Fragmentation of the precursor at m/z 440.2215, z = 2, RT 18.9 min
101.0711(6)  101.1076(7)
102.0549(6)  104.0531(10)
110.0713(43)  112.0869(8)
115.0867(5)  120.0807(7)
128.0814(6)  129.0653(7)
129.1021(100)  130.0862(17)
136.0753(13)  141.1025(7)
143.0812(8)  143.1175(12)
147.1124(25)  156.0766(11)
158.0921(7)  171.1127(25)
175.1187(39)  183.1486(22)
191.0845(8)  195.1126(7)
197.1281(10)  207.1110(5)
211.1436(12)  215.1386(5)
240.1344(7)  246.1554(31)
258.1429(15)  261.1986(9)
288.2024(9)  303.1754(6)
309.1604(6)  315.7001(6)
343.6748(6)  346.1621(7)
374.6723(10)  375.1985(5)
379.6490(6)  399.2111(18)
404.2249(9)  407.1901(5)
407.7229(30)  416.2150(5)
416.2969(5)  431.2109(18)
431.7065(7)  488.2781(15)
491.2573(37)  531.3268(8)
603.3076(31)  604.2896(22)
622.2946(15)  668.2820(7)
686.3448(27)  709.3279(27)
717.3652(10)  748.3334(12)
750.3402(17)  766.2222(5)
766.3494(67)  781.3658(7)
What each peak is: 175.12 is y1 | 246.16 is y2 | 303.18 is y3 | 404.22 is y4 | 491.26 is y5 | 622.29 is y6 | 709.33 is y7 | 766.35 is y8 | 171.11 is b2 | 258.14 is b3 | 158.09 is y1-NH3 | 604.29 is y6-H2O | 346.16 is y7-H2O²⁺ | 748.33 is y8-H2O | 374.67 is y8-H2O²⁺ | 240.13 is b3-H2O | 143.12 is a2 | 431.21 is precursor-H2O²⁺ | 431.71 is precursor-NH3²⁺ | 104.05 is imm M | 112.09 is imm R-NH3
Sequence: IGSMSTGAR
Conf.: high, 99%
Modifications: none | Monoisotopic mass: 878.4280 Da | Bonds covered: 8 of 8 | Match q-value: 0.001 | Cleavage: one end was not made by the enzyme | Order taken from the database: none

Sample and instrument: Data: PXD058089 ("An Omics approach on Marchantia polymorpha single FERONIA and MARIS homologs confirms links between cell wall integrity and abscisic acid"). Sampled organism(s): Marchantia polymorpha. Conditions of this sample: run type: fraction series; material: thallus with rhizoids; pooled conditions: Tak-1, Tak-2, Mpfer-1, Mpmri-1; extract: strong cation exchange fractionation; fraction: SCX fraction 8. Proteins were proteolysed with trypsin. Data were collected with HCD fragmentation on Q Exactive Plus.